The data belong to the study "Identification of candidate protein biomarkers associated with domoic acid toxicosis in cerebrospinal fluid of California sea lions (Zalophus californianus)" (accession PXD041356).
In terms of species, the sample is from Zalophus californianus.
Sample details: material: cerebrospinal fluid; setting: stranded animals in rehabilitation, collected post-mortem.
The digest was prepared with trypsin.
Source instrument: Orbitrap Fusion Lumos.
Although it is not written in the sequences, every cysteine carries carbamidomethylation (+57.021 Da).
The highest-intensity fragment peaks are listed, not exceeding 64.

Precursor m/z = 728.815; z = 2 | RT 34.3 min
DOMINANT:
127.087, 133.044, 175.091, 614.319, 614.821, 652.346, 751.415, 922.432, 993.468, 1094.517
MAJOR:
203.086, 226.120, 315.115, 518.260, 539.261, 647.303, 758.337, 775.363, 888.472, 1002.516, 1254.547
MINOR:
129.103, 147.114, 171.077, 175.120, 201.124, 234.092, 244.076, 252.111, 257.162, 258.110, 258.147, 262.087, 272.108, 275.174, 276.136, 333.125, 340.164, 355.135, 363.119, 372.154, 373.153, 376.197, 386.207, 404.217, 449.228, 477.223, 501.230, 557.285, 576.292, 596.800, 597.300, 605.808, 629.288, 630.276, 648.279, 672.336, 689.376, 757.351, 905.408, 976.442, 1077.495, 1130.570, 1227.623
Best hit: AMCTAFQENEQK
Conf.: 99%
Modifications: only the fixed ones
Explained intensity: 47%
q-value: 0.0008
Order not shown by the fragments: A1-M2
Annotation:
| m/z | ion |
|---|---|
| 129.103 | y1-H2O |
| 133.044 | immonium C(cam) |
| 147.114 | y1 |
| 175.091 | a2 |
| 203.086 | b2 |
| 257.162 | y2-H2O |
| 258.147 | y2-NH3 |
| 275.174 | y2 |
| 315.115 | int(CTA-H2O) |
| 333.125 | int(CTA) |
| 363.119 | b3 |
| 372.154 | int(QEN) |
| 386.207 | y3-H2O |
| 404.217 | y3 |
| 501.230 | y4-NH3 |
| 518.260 | y4 |
| 629.288 | y5-H2O |
| 630.276 | y5-NH3 |
| 647.303 | y5 |
| 757.351 | y6-H2O |
| 758.337 | y6-NH3 |
| 775.363 | y6 |
| 905.408 | y7-NH3 |
| 922.432 | y7 |
| 976.442 | y8-NH3 |
| 993.468 | y8 |
| 1077.495 | y9-NH3 |
| 1094.517 | y9 |
| 1254.547 | y10 |